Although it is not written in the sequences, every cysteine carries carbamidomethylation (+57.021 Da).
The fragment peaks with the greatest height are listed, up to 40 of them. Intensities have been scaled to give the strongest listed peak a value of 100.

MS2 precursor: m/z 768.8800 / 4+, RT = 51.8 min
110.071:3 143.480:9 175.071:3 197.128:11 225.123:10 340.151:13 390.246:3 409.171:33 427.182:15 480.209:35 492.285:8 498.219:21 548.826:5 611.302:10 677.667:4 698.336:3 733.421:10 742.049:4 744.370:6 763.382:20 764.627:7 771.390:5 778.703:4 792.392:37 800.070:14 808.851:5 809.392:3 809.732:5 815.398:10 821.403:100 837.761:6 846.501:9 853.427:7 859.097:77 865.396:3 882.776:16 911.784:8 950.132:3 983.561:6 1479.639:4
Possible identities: {"(-17.03)-QIDSALSSGTVM(+15.99)RDSNGEEIHLTLESRK": "99%"}
Elemental formula: C126H210N38O49S | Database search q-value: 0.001 | Protein: Condensin complex subunit dpy-26 (dpy-26, G5EGE9) | Protein positions: 121-148 | Neutral mass: 3071.491 Da
Ion assignments:
110.071: imm H
175.071: int. SS
197.128: a2
225.123: b2
340.151: b3
390.246: y3
409.171: b4-H2O
427.182: b4
480.209: b5-H2O
492.285: y8++
498.219: b5
548.826: y9++
611.302: b6
677.667: y17+++
698.336: b7
733.421: y6
744.370: y19+++
763.382: y20+++
764.627: prec-NH3++++
792.392: y21+++
821.403: y22+++
846.501: y7
859.097: y23+++
882.776: y24+++
911.784: y25+++
950.132: y26+++
983.561: y8

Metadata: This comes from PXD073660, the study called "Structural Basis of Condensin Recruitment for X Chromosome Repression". The origin of the sample is Caenorhabditis elegans. Cleavage enzyme: trypsin. Measurements were performed with Orbitrap Ascend as the instrument.